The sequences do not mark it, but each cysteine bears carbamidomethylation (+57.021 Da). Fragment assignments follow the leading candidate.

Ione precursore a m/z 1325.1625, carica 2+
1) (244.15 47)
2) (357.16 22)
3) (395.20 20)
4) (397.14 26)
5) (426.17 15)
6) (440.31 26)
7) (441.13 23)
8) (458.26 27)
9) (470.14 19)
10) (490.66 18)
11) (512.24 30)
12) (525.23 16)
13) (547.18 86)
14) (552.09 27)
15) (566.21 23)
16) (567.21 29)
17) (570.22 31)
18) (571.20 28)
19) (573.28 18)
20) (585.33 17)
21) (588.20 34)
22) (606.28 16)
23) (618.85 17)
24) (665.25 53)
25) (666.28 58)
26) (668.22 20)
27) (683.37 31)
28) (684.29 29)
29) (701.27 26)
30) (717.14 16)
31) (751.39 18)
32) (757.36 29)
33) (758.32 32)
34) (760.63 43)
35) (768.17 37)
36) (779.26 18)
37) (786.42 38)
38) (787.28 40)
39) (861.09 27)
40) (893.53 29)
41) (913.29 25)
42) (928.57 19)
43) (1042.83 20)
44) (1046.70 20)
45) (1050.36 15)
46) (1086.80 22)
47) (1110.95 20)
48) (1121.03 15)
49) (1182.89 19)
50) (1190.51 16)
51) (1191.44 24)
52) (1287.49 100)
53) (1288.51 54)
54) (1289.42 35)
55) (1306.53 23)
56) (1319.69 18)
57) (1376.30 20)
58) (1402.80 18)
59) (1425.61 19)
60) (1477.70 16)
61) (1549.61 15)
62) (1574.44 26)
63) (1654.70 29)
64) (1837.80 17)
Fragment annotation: [(244.15, "b3"), (357.16, "y3-H2O"), (470.14, "b5-NH3"), (547.18, "y5"), (570.22, "b6-H2O"), (588.20, "b6"), (683.37, "b7-H2O"), (701.27, "b7"), (757.36, "y7"), (786.42, "a8"), (1190.51, "y11"), (1287.49, "y12"), (1288.51, "y12 iso1")]
Best match: SGVNETLLLAVQHPGESCPIGDEVK (very likely, 90%)
PTMs: only the fixed ones; Precursor mass error: -0.4 ppm; Bonds covered: 7 of 24; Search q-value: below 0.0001; Measured neutral mass: 2648.310 Da; Stretches of unproven order: S1-V3, N4-T6, L8-H13, G15-C18, P19-I20, G21-K25

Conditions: organism=Trichodesmium erythraeum IMS101. Experimental condition: strain: IMS101. For digestion, trypsin was used. Run on Orbitrap Fusion. The fragment scans are low resolution (about ±0.5 m/z).